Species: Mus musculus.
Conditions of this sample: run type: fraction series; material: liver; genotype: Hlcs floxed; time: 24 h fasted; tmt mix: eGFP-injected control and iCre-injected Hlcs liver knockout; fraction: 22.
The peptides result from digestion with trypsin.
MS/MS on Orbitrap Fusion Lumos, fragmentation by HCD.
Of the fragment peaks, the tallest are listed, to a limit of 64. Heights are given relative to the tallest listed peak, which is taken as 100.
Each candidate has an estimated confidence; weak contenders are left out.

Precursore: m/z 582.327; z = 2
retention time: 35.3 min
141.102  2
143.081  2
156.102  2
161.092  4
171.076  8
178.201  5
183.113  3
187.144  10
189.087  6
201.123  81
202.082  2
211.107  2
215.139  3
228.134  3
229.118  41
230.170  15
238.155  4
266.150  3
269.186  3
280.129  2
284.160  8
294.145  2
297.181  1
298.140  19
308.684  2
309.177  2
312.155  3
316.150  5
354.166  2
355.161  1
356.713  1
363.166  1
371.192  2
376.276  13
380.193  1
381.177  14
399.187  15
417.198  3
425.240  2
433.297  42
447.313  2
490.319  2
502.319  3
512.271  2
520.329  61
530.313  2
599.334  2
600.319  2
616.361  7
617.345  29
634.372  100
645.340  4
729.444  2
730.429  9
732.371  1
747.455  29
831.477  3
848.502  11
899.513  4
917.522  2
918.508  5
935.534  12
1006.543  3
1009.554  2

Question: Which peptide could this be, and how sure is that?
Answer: DISTLNSGK(+229.16)
Reliability: 0.99

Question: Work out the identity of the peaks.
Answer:
376.276 y1
433.297 y2
520.329 y3
634.372 y4
747.455 y5
848.502 y6
935.534 y7
229.118 b2
316.150 b3
417.198 b4
502.319 y3-H2O
616.361 y4-H2O
617.345 y4-NH3
308.684 y4-H2O++
309.177 y4-NH3++
729.444 y5-H2O
730.429 y5-NH3
831.477 y6-NH3
917.522 y7-H2O
918.508 y7-NH3
211.107 b2-H2O
298.140 b3-H2O
399.187 b4-H2O
512.271 b5-H2O
201.123 a2
161.092 internal ST-CO
171.076 internal ST-H2O
187.144 internal TL-CO
189.087 internal ST
202.082 internal NS
215.139 internal TL
228.134 internal LN
230.170 whole tag

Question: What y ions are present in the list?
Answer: y1, y2, y3, y4, y5, y6 and y7.

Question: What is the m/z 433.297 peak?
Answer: The peak at m/z 433.297 is assigned to y2, which represents the last 2 residues (GK), charge 1+.